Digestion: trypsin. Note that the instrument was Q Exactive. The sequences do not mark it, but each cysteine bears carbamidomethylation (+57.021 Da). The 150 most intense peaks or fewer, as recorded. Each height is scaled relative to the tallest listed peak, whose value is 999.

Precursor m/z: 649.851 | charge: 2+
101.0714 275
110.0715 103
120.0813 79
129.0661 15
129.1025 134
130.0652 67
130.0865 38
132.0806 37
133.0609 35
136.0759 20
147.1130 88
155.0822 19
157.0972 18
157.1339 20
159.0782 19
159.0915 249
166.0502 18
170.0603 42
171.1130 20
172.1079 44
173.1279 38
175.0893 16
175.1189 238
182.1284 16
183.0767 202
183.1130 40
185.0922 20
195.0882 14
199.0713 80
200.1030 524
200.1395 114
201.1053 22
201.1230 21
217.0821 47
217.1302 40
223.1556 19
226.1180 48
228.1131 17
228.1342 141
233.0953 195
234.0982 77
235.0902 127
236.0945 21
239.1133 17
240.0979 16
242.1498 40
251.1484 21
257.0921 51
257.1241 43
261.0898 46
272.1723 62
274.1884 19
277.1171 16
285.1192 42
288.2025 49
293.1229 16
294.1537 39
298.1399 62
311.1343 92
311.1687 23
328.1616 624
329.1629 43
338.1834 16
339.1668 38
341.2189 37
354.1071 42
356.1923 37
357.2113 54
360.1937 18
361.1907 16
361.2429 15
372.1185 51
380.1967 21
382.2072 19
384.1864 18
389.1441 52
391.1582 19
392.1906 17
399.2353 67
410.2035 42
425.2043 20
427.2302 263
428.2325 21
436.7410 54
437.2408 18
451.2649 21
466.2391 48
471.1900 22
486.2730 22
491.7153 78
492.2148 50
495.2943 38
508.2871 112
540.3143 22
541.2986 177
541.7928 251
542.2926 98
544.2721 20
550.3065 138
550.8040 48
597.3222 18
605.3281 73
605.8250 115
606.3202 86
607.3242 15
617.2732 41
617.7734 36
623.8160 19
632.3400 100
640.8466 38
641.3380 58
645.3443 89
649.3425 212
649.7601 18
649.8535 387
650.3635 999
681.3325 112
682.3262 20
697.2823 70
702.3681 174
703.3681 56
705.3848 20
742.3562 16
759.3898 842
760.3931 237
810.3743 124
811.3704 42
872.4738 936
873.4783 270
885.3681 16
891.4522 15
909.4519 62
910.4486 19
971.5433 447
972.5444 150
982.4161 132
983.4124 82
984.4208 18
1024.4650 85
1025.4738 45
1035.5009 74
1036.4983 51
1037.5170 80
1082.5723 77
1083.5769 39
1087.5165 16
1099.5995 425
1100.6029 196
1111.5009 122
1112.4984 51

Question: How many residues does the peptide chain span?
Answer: It contains 12 residues.

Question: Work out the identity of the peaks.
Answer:
m/z 175.1189: y1 +R
m/z 288.2025: y2 +I
m/z 451.2649: y3 +Y
m/z 508.2871: y4 +G
m/z 645.3443: y5 +H
m/z 702.3681: y6 +G
m/z 759.3898: y7 +G
m/z 380.1967: y7(2+)
m/z 872.4738: y8 +L
m/z 436.7410: y8(2+)
m/z 971.5433: y9 +V
m/z 486.2730: y9(2+)
m/z 1099.5995: y10 +Q
m/z 550.3065: y10(2+)
m/z 200.1030: b2 +AQ
m/z 328.1616: b3 +Q
m/z 427.2302: b4 +V
m/z 540.3143: b5 +L
m/z 742.3562: y7-17
m/z 1082.5723: y10-17
m/z 541.7928: y10-17(2+)
m/z 605.8250: y11-17(2+)
m/z 183.0767: b2-17
m/z 311.1343: b3-17
m/z 410.2035: b4-17
m/z 172.1079: a2
m/z 399.2353: a4
m/z 640.8466: precursor-18(2+)
m/z 641.3380: precursor-17(2+)
m/z 649.8535: precursor(2+)
m/z 171.1130: internal LG
m/z 195.0882: internal GH
m/z 200.1395: internal QV-28
m/z 228.1342: internal QV
m/z 257.1241: internal QQ
m/z 341.2189: internal QVL
m/z 356.1923: internal QQV
m/z 101.0714: immonium Q
m/z 110.0715: immonium H
m/z 136.0759: immonium Y
m/z 201.1053: b2 iso1
m/z 329.1629: b3 iso1
m/z 428.2325: b4 iso1
m/z 437.2408: y8(2+) iso1
m/z 542.2926: y10-17(2+) iso1
m/z 550.8040: y10(2+) iso1
m/z 703.3681: y6 iso1
m/z 760.3931: y7 iso1
m/z 873.4783: y8 iso1
m/z 972.5444: y9 iso1
m/z 1083.5769: y10-17 iso1
m/z 1100.6029: y10 iso1

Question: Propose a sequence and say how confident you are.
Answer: AQQVLGGHGYIR
Reliability: firm
Other contenders: nothing close

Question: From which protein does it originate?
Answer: Acyl-CoA dehydrogenase (F7D13_13295, A0ABX6ELV9, Methylocystis rosea), residues 412 to 423; it is shared, with other genes numbering 1.

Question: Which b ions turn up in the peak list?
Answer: b2, b3, b4 and b5.

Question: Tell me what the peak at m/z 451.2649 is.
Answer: For m/z 451.2649, the assignment is y3: the last 3 residues (YIR), charge 1+.

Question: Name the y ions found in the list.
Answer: y1, y2, y3, y4, y5, y6, y7, y8, y9 and y10.